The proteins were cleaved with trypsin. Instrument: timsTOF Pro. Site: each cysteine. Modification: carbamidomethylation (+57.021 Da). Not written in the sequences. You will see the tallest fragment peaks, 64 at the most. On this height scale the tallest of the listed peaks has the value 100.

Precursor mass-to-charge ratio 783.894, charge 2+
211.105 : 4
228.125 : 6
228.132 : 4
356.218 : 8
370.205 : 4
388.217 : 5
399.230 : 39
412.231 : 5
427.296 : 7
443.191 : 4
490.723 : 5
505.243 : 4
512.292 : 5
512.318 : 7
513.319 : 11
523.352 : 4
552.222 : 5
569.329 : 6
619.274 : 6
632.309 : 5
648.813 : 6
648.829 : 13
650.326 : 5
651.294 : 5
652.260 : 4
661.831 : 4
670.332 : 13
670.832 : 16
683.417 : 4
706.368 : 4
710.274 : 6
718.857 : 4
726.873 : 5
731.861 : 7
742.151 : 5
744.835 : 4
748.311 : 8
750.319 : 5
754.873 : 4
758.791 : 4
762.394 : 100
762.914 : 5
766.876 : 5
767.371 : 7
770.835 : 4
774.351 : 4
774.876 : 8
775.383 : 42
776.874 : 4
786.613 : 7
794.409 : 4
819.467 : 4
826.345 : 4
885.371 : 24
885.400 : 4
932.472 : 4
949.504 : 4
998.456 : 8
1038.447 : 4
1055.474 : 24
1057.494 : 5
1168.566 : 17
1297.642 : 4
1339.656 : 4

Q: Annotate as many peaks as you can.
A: b2-NH3 = 211.105, b2 = 228.132, b3 = 399.230, y7^2 = 443.191, y8-H2O^2 = 490.723, b4 = 512.318, b5 = 569.329, y5 = 619.274, y11^2 = 670.332, y11^2 13C = 670.832, y12^2 = 726.873, y6 = 748.311, parent-NH3^2 = 775.383, b7 = 819.467, y7 = 885.371, y8 = 998.456, y9-NH3 = 1038.447, y9 = 1055.474, y10 = 1168.566, y11 = 1339.656

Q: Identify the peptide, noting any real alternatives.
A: NIK[Carbamyl]LGIHEDSQNR
ID confidence: 0.90

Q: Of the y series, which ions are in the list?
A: y5, y6, y7, y8, y9, y10, y11 and y12.

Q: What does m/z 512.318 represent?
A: The peak at m/z 512.318 comes from b4, that is, the first 4 residues (NIKL), charge 1+.

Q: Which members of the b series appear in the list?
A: b2, b3, b4, b5 and b7.